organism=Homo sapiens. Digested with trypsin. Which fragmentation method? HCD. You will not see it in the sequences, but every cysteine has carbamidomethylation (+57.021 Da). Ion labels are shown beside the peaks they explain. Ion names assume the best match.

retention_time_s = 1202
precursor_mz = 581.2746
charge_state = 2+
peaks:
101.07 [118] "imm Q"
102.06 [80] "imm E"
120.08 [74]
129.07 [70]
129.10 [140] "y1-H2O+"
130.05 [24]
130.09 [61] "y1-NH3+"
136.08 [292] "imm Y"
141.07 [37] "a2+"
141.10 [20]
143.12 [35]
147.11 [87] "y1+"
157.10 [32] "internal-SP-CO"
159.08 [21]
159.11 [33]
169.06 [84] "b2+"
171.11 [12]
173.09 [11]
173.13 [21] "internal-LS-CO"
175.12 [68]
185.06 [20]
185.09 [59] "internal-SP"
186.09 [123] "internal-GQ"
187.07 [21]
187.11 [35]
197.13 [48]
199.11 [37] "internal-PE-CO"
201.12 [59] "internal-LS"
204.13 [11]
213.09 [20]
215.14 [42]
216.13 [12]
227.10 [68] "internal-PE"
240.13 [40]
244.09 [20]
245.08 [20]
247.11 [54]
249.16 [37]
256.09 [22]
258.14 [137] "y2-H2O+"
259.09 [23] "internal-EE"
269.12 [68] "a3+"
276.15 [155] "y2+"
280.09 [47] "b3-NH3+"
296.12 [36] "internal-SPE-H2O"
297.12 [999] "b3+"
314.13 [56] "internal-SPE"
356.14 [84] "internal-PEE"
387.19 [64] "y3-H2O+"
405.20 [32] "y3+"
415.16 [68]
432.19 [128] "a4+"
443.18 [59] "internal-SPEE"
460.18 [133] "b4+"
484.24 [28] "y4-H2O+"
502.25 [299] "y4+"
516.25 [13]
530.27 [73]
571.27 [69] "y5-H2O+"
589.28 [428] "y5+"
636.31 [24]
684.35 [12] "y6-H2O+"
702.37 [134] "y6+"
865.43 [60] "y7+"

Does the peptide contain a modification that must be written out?
Yes. Modification list: cyclisation to pyroglutamate on the N-terminus.

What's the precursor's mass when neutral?
The calculation (m/z − 1.00728) × 2 returns 1160.535 Da.

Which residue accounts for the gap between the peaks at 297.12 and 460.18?
Gap of 163.06 observed, consistent with residue mass 163.06 for tyrosine (Y).

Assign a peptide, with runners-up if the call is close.
1. [-17.0265]-QGQYLSPEEK | 0.99

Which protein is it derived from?
Dystonin (DST, Q03001), residues 3881 to 3890.

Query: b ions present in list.
b2, b3 and b4.

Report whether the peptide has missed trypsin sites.
None were missed.

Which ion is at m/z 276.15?
The annotation at m/z 276.15 is y2+, which stands for the last 2 residues (EK), charge 1+.